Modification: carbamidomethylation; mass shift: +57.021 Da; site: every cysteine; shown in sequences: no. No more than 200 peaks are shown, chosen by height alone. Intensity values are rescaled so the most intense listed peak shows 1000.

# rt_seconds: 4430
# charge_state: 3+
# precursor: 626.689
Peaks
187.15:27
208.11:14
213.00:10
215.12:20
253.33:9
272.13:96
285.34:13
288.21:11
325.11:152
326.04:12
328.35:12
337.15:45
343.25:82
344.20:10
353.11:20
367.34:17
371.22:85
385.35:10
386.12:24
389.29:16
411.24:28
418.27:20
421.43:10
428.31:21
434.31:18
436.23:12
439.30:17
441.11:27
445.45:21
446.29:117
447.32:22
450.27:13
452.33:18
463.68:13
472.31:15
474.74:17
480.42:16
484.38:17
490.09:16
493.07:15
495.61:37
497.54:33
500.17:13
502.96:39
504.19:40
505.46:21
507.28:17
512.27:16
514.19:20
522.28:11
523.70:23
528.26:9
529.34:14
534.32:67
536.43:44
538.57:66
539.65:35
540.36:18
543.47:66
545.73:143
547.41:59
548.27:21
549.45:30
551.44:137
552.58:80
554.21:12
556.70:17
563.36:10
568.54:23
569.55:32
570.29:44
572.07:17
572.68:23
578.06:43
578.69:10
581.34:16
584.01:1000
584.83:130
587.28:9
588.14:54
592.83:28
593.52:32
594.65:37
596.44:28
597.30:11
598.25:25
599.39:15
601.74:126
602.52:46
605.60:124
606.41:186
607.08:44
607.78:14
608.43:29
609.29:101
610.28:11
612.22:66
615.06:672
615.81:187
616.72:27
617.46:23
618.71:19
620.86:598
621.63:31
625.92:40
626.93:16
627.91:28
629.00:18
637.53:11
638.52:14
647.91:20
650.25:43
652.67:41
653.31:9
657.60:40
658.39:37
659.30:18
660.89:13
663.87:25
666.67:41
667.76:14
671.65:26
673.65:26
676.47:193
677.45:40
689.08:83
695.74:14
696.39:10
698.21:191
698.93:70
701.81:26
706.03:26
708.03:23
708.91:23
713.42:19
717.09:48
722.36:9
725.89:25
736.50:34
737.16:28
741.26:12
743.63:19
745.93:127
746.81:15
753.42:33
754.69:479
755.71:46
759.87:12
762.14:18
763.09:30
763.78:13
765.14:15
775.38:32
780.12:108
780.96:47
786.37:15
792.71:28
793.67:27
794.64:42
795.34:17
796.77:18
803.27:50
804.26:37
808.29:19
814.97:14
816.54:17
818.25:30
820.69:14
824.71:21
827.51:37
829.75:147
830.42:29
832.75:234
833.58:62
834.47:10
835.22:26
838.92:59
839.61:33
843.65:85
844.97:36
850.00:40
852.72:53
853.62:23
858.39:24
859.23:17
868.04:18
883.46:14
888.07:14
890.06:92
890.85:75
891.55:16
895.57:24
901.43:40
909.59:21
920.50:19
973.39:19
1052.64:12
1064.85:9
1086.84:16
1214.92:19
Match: VDGVLNAALHLVETGTLR (prob. 0.99)
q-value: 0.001; Protein match: Uncharacterized protein (Tb11.01.2490, Q383K7); Species: Trypanosoma brucei; Neutral mass: 1877.045 Da
What each peak is:
ion	m/z
a2	187.15
b3	272.13
a4	343.25
b4	371.22
y4	446.29
y4 isotope	447.32
y5	547.41
y5 isotope	548.27
b6	598.25
b12++	601.74
y11++	605.60
precursor-H2O+++	620.86
y6	676.47
y6 isotope	677.45
y13-H2O++	689.08
y13++	698.21
y14++	754.69
y7	775.38
y16++	832.75
b17-H2O++	843.65
y17++	890.06

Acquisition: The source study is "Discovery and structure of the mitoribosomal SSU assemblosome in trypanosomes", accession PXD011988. The biological source of the sample is Trypanosoma brucei brucei TREU927. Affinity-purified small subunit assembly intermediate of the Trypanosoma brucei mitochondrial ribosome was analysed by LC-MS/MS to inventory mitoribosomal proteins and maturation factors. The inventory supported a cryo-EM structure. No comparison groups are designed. Experimental condition: strain: TREU927; material: affinity-purified mitoribosomal small subunit assembly intermediate. Proteins were cut into peptides with trypsin. Spectra were acquired on LTQ Orbitrap Elite. MS2 resolution: low (0.5 m/z tolerance).